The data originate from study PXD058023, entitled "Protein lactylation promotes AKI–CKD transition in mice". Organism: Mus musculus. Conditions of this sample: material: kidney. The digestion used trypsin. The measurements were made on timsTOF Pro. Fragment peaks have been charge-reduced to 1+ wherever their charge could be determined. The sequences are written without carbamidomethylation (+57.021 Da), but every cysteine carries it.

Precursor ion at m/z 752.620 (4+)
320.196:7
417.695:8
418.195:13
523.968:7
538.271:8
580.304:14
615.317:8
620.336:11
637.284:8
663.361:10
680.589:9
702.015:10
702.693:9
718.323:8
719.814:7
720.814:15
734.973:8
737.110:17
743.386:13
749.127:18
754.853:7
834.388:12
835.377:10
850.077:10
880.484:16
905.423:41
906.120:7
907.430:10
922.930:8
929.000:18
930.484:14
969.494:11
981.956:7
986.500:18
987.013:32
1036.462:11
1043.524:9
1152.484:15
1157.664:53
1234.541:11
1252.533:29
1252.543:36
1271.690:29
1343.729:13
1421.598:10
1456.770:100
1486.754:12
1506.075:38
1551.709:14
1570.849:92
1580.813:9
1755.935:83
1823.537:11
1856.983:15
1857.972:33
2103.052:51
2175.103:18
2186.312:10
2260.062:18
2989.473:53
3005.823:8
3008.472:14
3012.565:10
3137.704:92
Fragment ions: no ion series assigned
Leading candidate: not identified